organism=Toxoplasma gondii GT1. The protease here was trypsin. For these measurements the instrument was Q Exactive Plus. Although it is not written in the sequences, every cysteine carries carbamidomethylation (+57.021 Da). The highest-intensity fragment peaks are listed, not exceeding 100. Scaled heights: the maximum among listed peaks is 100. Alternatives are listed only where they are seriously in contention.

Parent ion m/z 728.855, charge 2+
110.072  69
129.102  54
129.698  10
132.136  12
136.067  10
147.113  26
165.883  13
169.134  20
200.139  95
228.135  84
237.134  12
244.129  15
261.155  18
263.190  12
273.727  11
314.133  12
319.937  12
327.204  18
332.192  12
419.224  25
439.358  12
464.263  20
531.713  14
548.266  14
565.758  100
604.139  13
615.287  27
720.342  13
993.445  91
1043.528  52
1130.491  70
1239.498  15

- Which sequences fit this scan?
  NIVHGSDSVESANK
Estimated probability: 0.99

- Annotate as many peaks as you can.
  147.113 y1
261.155 y2
332.192 y3
419.224 y4
548.266 y5
993.445 y10
1130.491 y11
565.758 y11++
615.287 y12++
228.135 b2
327.204 b3
464.263 b4
129.102 y1-H2O
244.129 y2-NH3
200.139 a2
720.342 prec-NH3++
237.134 int VH
110.072 imm H

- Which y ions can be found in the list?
  y1, y2, y3, y4, y5, y10, y11 and y12.

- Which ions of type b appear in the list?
  b2, b3 and b4.

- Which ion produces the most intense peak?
  You are looking at y11++ at m/z 565.758, which corresponds to the last 11 residues (HGSDSVESANK), charge 2+.

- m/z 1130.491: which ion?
  At m/z 1130.491 the ion is y11, which denotes the last 11 residues (HGSDSVESANK), charge 1+.